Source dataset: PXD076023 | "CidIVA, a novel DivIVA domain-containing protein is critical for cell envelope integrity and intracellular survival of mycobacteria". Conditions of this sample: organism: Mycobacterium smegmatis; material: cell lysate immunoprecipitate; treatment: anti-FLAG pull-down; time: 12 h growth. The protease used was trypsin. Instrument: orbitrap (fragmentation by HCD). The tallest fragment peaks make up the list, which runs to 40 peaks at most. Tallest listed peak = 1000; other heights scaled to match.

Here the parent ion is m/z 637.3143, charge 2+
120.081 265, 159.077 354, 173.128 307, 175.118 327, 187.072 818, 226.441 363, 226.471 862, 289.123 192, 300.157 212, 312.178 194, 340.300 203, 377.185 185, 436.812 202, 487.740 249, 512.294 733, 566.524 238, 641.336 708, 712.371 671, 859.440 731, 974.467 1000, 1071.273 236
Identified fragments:
974.467	y8
187.072	b2
512.294	y4
859.440	y7
641.336	y5
712.371	y6
159.077	a2
175.118	y1
120.081	Imm-F
487.740	y8 2+
300.157	b3
312.178	y2
Suggested sequence: GELDFAESLHR - 99%
Monoisotopic mass: 1272.6099 Da; Precursor mass error: +3.3 ppm; Matched intensity: 69%; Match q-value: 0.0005; Measured neutral mass: 1272.614 Da